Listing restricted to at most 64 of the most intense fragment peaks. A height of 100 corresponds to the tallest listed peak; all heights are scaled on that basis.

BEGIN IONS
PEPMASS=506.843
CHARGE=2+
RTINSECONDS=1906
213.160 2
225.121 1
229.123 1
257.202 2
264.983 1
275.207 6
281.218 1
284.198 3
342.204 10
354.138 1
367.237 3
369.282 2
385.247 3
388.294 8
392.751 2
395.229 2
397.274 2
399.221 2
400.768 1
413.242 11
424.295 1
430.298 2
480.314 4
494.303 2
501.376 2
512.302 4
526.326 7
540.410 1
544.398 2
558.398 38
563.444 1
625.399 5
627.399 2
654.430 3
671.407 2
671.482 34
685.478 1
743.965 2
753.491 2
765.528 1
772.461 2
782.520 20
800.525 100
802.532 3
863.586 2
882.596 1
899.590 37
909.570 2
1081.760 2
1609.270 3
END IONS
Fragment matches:
800.525 → y7
558.398 → y5
899.590 → y8
671.482 → y6
782.520 → y7-H2O
413.242 → internal ELGL
342.204 → b3
388.294 → y3
275.207 → y2
625.399 → b6
512.302 → b5
284.198 → internal LGL
494.303 → b5-H2O
399.221 → internal VELG
501.376 → y4
213.160 → b2
400.768 → y7²⁺
Candidates:
  LVELGLIKK, probability 0.80
  IVELGLLKK, probability 0.15
These differ only by I and L, which have the same mass.
Precursor neutral mass: 1011.671 Da

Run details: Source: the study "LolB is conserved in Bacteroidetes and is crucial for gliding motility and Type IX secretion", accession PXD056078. Species: Flavobacterium johnsoniae. Outer membrane fractions of Flavobacterium johnsoniae wild type and lolA1 or lolB1 deletion strains grown in rich CYE medium were compared by label-free proteomics. The aim was to see which outer membrane proteins and lipoproteins, especially gliding and Type IX secretion components, depend on LolA1 and LolB1. Protease used: trypsin. Instrument | timsTOF Pro.